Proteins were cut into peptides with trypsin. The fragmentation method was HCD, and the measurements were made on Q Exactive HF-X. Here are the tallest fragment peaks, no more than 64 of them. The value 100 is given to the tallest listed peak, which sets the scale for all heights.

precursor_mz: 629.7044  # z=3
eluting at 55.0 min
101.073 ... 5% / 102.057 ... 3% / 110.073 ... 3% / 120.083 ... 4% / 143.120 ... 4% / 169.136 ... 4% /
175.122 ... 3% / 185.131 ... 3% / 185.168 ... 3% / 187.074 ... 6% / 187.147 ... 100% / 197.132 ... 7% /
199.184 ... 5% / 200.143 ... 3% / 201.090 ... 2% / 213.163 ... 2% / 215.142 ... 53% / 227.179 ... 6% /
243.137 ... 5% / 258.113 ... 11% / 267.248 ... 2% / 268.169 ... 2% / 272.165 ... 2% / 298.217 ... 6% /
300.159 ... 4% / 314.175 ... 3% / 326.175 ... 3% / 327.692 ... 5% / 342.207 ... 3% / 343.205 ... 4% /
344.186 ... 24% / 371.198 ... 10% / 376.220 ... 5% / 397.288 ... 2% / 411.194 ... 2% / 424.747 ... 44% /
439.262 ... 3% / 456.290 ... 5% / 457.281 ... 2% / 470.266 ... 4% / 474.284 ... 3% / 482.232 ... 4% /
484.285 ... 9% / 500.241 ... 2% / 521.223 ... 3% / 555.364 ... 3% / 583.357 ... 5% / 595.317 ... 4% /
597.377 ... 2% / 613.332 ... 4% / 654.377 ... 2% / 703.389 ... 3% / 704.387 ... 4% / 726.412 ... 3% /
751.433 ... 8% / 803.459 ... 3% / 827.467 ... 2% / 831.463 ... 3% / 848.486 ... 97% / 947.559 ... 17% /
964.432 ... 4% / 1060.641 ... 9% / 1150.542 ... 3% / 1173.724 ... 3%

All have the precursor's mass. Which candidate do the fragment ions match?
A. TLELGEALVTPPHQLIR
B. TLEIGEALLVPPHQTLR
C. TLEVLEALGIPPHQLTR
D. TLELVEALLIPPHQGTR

Choose B, TLEIGEALLVPPHQTLR. How many b and y ions match? 6 for A, 14 for B, 9 for C and 3 for D.

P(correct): 99%
Assignments: imm. Q at 101.073, imm. E at 102.057, imm. H at 110.073, y(1) at 175.122, AL internal at 185.131, LV-28 internal at 185.168, GE internal at 187.074, a(2) at 187.147, b(2)-18 at 197.132, LL-28 internal at 199.184, EA internal at 201.090, LV internal at 213.163, b(2) at 215.142, LL internal at 227.179, LE internal at 243.137, GEA internal at 258.113, ALL internal at 298.217, EIG internal at 300.159, EAL internal at 314.175, b(3)-18 at 326.175, y(5)(2+) at 327.692, QTL internal at 343.205, b(3) at 344.186, IGEA internal at 371.198, y(6)(2+) at 376.220, ALLV internal at 397.288, y(7)(2+) at 424.747, b(4)-18 at 439.262, y(8)(2+) at 474.284, y(5) at 654.377, y(6) at 751.433, b(8) at 827.467, y(7)-17 at 831.463, y(7) at 848.486, y(8) at 947.559, y(9) at 1060.641, y(10) at 1173.724